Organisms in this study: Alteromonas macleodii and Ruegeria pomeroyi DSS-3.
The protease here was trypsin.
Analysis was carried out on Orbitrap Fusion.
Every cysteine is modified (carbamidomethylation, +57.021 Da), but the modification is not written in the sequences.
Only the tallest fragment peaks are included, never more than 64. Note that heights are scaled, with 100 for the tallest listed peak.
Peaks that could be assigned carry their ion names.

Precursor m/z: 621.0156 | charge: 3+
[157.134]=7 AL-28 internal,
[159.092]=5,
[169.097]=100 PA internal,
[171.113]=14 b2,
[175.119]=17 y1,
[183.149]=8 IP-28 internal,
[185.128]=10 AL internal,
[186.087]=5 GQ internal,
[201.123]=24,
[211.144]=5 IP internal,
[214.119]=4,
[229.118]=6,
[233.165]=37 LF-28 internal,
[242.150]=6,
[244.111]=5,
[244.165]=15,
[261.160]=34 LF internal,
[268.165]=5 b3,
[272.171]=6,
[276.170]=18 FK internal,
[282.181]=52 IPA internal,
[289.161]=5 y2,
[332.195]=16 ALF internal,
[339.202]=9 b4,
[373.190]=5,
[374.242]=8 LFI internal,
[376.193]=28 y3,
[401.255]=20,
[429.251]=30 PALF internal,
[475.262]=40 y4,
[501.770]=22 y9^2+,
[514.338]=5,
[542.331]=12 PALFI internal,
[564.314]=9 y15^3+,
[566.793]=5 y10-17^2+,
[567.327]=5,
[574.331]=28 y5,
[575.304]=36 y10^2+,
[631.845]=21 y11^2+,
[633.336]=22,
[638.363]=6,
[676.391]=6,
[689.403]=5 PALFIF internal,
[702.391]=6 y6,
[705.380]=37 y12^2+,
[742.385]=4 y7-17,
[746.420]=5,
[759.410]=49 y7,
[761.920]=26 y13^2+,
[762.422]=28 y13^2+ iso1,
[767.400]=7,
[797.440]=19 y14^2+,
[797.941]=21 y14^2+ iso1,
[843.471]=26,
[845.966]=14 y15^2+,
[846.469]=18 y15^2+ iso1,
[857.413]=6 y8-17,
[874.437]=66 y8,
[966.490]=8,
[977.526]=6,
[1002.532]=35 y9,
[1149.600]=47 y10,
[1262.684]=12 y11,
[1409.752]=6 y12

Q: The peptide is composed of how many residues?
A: 17 residues in total.

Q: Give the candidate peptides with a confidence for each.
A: GIPALFIFKDGQVVSNR, probability 99%